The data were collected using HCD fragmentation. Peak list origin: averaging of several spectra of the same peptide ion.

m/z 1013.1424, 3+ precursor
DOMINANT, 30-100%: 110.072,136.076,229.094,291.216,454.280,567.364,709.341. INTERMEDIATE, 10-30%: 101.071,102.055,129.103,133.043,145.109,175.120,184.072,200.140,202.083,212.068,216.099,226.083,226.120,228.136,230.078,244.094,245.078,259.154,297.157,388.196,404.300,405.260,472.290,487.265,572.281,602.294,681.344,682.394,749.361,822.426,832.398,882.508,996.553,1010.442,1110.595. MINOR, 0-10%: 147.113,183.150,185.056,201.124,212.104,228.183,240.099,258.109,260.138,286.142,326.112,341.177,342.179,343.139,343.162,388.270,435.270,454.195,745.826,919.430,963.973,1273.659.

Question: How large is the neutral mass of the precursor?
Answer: Multiplying (m/z − 1.00728) by 3 gives a neutral mass of 3036.405 Da.

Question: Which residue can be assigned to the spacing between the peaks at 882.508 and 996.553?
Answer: Here the gap is 114.045, a match for asparagine (N) with its residue mass of 114.043.

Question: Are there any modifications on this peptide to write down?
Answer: Yes, this peptide carries an iTRAQ 4-plex tag on the N-terminus and an iTRAQ 4-plex tag on K23.

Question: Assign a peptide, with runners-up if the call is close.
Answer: [iTRAQ4plex]-NEPSHINNNNNNEEYNNSIDLYK[iTRAQ4plex]
Match confidence: 99%
Other possibilities: none in contention

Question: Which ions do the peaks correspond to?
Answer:
mz,ion
291.216,y1+
136.076,immonium Y
454.280,y2+
229.094,int NN
709.341,b5+
567.364,y3+
110.072,immonium H
682.394,y4+
388.196,b2+
244.094,int NE
145.109,cleaved tag
228.136,int IN
822.426,b6+
226.083,int NE-H2O
259.154,b1+
184.072,int NS-H2O
882.508,y6+
200.140,int IN-CO
216.099,int NE-CO
681.344,a5+
202.083,int NS
996.553,y7+
102.055,immonium E
1110.595,y8+
572.281,b4+
1273.659,y9+
342.179,int INN
201.124,int SI
343.139,int NNN